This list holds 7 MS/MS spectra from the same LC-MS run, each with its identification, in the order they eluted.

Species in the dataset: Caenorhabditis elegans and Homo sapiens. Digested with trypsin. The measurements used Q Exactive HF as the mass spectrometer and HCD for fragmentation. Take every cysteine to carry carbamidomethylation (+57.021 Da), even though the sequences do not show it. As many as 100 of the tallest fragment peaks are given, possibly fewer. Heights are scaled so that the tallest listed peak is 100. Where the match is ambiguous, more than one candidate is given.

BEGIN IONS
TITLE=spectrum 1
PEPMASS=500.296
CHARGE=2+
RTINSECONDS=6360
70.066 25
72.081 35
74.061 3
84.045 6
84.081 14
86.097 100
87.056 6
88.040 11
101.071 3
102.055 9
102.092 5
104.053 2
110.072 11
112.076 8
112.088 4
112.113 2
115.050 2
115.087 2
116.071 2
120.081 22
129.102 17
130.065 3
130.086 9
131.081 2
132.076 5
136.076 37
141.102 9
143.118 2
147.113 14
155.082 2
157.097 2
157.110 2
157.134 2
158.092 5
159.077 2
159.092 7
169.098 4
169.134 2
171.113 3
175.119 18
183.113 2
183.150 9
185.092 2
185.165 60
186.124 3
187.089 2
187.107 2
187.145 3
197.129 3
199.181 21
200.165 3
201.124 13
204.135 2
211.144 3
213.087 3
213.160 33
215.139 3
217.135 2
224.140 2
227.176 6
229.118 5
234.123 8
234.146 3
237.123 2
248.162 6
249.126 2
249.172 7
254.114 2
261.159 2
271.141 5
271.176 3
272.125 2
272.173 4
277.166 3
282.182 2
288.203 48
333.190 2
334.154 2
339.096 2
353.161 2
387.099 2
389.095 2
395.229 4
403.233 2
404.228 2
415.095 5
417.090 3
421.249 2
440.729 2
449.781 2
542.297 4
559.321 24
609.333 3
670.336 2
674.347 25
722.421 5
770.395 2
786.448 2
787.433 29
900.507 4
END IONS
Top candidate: VLIDGVDLR (confident)
Chemical formula: C44H78N12O14
Protein's organism: Caenorhabditis elegans
Order not fixed by the main ion series: V1-L2, G5-V6
Peak identities:
mz,ion
72.081,imm V
86.097,imm L/I
88.040,imm D
112.088,imm R-NH3
129.102,int. GV-CO
157.097,int. GV
157.110,y1-H2O
158.092,y1-NH3
175.119,y1
185.165,a2
199.181,int. LI-CO
201.124,int. ID-CO
213.160,b2
227.176,int. LI
229.118,int. ID
271.176,y2-NH3
272.125,int. DGV
288.203,y2
403.233,y3
542.297,y5-NH3
559.321,y5
674.347,y6
787.433,y7

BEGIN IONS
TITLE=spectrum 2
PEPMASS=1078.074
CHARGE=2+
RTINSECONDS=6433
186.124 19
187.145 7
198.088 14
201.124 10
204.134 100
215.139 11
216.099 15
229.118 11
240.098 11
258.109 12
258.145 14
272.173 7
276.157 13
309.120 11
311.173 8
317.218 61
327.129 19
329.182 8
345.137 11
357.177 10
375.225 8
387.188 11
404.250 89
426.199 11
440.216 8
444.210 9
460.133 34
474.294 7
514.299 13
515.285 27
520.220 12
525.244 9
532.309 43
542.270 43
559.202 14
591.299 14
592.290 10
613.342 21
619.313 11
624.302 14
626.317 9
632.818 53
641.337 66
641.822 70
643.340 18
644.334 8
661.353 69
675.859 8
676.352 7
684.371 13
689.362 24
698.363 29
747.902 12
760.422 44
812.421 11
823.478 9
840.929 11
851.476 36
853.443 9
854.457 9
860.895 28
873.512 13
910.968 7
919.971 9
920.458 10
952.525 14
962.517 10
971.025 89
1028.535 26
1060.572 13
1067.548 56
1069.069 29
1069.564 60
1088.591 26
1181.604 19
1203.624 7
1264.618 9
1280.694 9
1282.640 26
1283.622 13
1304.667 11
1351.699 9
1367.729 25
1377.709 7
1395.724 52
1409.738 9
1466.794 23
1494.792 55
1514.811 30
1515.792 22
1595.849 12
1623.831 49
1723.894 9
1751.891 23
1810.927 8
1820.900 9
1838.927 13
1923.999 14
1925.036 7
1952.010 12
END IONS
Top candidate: VDGNRVPITDNTIVEQSLGK (confident)
Chemical formula: C91H155N27O33
Protein's organism: Caenorhabditis elegans
Order not fixed by the main ion series: G3-R5, P7-I8, G19-K20
Peak identities:
mz,ion
186.124,y2-H2O
187.145,int. IT-CO
198.088,int. NT-H2O
201.124,int. SL
204.134,y2
215.139,int. IT
216.099,int. NT
229.118,int. VE
240.098,int. EQ-H2O
258.109,int. EQ
258.145,int. SLG
311.173,int. NTI-H2O
317.218,y3
329.182,int. NTI
357.177,int. VEQ
404.250,y4
444.210,int. ITDN
514.299,y5-H2O
515.285,y5-NH3
525.244,b5-NH3
532.309,y5
542.270,b5
591.299,b11++
613.342,a6
632.818,b12-H2O++
641.337,b6
641.822,b12++
643.340,y6-H2O
661.353,y6
689.362,b13-H2O++
698.363,b13++
747.902,b14++
760.422,y7
812.421,b15++
823.478,a8
851.476,b8
873.512,y8
910.968,b17-H2O++
919.971,b17++
952.525,b9
962.517,y18-NH3++
971.025,y18++
1028.535,y19++
1067.548,b10
1069.069,prec-H2O++
1069.564,prec-NH3++
1088.591,y10
1181.604,b11
1203.624,y11
1264.618,b12-H2O
1282.640,b12
1304.667,y12
1367.729,a13
1377.709,b13-H2O
1395.724,b13
1466.794,a14
1494.792,b14
1514.811,y14
1595.849,a15
1623.831,b15
1723.894,a16
1751.891,b16
1810.927,a17
1820.900,b17-H2O
1838.927,b17
1923.999,y18-NH3
1952.010,b18

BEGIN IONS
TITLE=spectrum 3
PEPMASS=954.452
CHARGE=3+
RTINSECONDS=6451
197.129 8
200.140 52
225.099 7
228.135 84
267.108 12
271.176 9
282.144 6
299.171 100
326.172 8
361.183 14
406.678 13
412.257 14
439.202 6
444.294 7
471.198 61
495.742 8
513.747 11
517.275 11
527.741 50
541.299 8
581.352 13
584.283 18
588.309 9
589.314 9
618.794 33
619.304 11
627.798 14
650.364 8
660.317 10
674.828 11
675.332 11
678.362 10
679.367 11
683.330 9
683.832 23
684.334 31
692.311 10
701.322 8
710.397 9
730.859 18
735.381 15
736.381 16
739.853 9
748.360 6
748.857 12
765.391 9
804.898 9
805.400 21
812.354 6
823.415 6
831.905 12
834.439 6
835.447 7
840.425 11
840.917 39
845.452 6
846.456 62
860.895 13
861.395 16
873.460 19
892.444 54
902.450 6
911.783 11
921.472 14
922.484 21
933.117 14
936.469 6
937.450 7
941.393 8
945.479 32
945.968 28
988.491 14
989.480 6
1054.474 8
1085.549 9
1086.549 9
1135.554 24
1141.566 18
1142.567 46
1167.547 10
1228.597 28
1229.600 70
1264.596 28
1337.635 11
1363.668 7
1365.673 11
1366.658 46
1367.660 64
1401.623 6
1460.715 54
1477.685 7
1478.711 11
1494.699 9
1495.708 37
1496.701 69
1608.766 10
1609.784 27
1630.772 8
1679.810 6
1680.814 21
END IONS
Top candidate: M[Oxidation]NREHQELLSM[Oxidation]PVEFDYEHGLVR (confident)
Chemical formula: C123H189N35O40S2
Protein's organism: Caenorhabditis elegans
Order not fixed by the main ion series: M1-Q6, G20-R23
Peak identities:
mz,ion
326.172,int. PVE
406.678,b6++
444.294,y4
471.198,b7++
527.741,b8++
581.352,y5
584.283,b9++
618.794,b10-H2O++
627.798,b10++
692.311,b11-H2O++
701.322,b11++
710.397,y6
730.859,y12++
812.354,b6
873.460,y7
933.117,prec-CH4SO+++
941.393,b7
988.491,y8
1054.474,b8
1135.554,y9
1167.547,b9
1264.596,y10
1337.635,b11-CH4SO
1363.668,y11
1401.623,b11
1460.715,y12

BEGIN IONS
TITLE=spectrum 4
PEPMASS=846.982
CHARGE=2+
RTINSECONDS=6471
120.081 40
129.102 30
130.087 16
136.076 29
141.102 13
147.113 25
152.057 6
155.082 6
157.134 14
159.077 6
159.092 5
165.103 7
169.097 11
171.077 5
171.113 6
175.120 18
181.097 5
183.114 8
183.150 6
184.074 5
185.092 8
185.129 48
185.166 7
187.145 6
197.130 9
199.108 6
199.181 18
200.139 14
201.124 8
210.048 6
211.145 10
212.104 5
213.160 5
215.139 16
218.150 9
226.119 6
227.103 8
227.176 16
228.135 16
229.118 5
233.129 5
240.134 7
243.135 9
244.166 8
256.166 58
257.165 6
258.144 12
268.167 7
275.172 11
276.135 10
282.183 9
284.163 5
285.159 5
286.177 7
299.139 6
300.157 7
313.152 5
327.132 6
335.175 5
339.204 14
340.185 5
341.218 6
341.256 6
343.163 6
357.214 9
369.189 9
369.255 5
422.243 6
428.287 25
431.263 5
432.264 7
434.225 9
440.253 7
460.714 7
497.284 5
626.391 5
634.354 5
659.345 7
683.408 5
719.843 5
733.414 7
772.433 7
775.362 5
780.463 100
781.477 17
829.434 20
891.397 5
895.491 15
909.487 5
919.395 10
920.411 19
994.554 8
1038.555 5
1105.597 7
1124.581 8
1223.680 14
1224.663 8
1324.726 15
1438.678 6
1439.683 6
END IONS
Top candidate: IAALTTQVDPGPTPLAK (confident)
Chemical formula: C76H129N19O24
Protein's organism: Caenorhabditis elegans
Order not fixed by the main ion series: I1-A2, T5-Q7, P12-T13, P14-L15
Peak identities:
mz,ion
129.102,y1-H2O
130.087,y1-NH3
147.113,y1
157.134,a2
185.129,b2
200.139,y2-H2O
201.124,y2-NH3
218.150,y2
256.166,b3
268.167,int. ALT-H2O
282.183,int. PLA
286.177,int. ALT
341.256,a4
343.163,int. QVD
357.214,int. AALT
369.255,b4
428.287,y4
626.391,y6
683.408,y7
780.463,y8
895.491,y9
994.554,y10
1105.597,y11-NH3
1324.726,y13

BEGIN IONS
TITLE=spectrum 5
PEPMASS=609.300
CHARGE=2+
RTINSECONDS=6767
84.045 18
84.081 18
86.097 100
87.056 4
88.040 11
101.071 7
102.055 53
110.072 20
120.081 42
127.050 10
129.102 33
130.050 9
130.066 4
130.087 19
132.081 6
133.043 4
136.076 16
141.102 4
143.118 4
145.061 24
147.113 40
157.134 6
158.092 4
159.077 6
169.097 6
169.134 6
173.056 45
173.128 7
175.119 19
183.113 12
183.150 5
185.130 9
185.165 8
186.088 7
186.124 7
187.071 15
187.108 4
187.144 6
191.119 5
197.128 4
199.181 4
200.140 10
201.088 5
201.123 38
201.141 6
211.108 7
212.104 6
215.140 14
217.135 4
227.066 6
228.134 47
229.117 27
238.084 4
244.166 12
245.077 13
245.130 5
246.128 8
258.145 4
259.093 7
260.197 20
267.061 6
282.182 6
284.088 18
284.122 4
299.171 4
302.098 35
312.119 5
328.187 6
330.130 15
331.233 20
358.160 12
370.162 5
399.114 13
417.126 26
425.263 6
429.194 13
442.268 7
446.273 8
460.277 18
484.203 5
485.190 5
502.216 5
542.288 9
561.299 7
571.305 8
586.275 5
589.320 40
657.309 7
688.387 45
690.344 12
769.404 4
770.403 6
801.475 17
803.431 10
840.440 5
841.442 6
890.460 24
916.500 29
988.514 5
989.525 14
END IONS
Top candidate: DGEDLVEEALK (confident)
Chemical formula: C51H84N12O22
Protein's organism: Caenorhabditis elegans
Order not fixed by the main ion series: D1-G2
Peak identities:
mz,ion
84.045,imm E-H2O
84.081,imm K-NH3
86.097,imm L/I
88.040,a1
102.055,imm E
129.102,y1-H2O
130.087,y1-NH3
145.061,a2
147.113,y1
173.056,b2
260.197,y2
284.088,b3-H2O
302.098,b3
312.119,int. EEA-H2O
328.187,int. DLV
330.130,int. EEA
331.233,y3
358.160,int. EDL
399.114,b4-H2O
417.126,b4
442.268,y4-H2O
460.277,y4
571.305,y5-H2O
589.320,y5
688.387,y6
801.475,y7
916.500,y8

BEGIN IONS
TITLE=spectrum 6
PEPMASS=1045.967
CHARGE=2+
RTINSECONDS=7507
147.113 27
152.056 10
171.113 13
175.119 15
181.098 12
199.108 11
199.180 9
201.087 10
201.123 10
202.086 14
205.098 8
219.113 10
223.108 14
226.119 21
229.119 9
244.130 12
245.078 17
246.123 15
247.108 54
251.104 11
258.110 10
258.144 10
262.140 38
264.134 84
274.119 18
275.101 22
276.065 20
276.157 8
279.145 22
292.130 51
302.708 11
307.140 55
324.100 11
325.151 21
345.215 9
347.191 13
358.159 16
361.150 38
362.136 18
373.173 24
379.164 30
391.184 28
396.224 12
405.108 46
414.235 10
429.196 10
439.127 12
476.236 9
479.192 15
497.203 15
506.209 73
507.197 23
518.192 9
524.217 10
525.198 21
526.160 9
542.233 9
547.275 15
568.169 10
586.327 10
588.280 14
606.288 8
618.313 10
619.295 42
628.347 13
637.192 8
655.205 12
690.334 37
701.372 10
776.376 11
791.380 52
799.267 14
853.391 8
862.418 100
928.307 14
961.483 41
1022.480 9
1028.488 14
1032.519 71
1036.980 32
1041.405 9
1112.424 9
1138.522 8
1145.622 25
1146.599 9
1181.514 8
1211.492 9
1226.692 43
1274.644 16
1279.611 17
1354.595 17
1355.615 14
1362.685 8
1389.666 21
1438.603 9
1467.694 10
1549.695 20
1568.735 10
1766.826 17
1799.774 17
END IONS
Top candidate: QYSYCDEIAVATAIDEDK (confident)
Chemical formula: C89H135N21O35S
Protein's organism: Caenorhabditis elegans
Order not fixed by the main ion series: Q1-Y2
Peak identities:
mz,ion
147.113,y1
171.113,int. AV
201.123,int. ID-CO
223.108,int. YS-CO
229.119,int. ID
244.130,y2-H2O
245.078,int. DE
251.104,int. YS
262.140,y2
264.134,a2
274.119,b2-H2O
275.101,b2-NH3
276.065,int. CD
292.130,b2
324.100,int. YC
358.159,int. DEI
361.150,b3-H2O
362.136,b3-NH3
373.173,y3-H2O
379.164,b3
391.184,y3
405.108,int. CDE
429.196,int. DEIA
439.127,int. YCD
506.209,y4
518.192,int. CDEI
524.217,b4-H2O
525.198,b4-NH3
526.160,int. SYCD
542.233,b4
568.169,int. YCDE
619.295,y5
690.334,y6
791.380,y7
799.267,b6-H2O
862.418,y8
928.307,b7-H2O
961.483,y9
1032.519,y10
1036.980,prec-H2O++
1041.405,b8-H2O
1112.424,b9-H2O
1145.622,y11
1211.492,b10-H2O
1274.644,y12
1389.666,y13
1549.695,y14
1799.774,y16

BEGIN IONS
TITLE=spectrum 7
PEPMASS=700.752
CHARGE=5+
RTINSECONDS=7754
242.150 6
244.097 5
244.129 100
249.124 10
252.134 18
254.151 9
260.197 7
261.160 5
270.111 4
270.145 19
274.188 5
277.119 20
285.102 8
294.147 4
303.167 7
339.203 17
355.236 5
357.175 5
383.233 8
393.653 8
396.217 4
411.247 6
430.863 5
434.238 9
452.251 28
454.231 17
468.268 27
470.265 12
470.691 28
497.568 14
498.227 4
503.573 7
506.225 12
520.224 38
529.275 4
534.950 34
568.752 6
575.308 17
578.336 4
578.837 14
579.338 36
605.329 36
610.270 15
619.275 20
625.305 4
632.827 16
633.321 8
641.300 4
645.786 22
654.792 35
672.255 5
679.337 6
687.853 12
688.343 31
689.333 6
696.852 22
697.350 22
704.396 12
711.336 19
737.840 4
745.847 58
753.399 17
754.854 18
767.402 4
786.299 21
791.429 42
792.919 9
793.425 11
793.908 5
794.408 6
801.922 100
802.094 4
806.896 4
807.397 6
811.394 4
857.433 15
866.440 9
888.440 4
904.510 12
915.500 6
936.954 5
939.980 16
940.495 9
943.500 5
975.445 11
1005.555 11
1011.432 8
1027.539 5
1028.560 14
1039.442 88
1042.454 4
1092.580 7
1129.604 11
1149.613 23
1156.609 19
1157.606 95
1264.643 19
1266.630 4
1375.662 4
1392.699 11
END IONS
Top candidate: M[Oxidation]HSYHNPGVPTALSIFEPLQDGSTISVHGHVR (confident)
Chemical formula: C154H235N45O47S
Protein's organism: Caenorhabditis elegans
Order not fixed by the main ion series: M1-H2, S3-H5, P7-G8, V31-R32
Peak identities:
mz,ion
242.150,int. LQ
249.124,int. FE-CO
252.134,int. PTA-H2O
254.151,int. PGV
261.160,int. IF
270.145,int. PTA
274.188,y2
277.119,int. FE
285.102,b2
303.167,y5++
339.203,int. PLQ
357.175,int. LQD
393.653,b6++
396.217,y7++
411.247,y3
452.251,int. PGVPT
454.231,int. PLQD
468.268,y4
470.265,int. PTALS
470.691,b8++
503.573,b14+++
520.224,b9++
534.950,y15+++
568.752,b10++
575.308,y11++
605.329,y5
610.270,b11-H2O++
619.275,b11++
632.827,y12++
645.786,b12-H2O++
654.792,b12++
672.255,b5
687.853,y13-H2O++
688.343,y13-NH3++
696.852,y13++
697.350,prec-NH3^5
704.396,y6
711.336,b13++
745.847,b14-H2O++
753.399,y14++
754.854,b14++
786.299,b6
791.429,y7
792.919,y15-H2O++
793.425,y15-H2O++ isotope
801.922,y15++
811.394,b15++
857.433,y16-H2O++
866.440,y16++
904.510,y8
939.980,y17++
943.500,y27+++
975.445,b9-CH4SO
1005.555,y9
1039.442,b9
1092.580,y10
1149.613,y11
1264.643,y12
1375.662,y13-NH3
1392.699,y13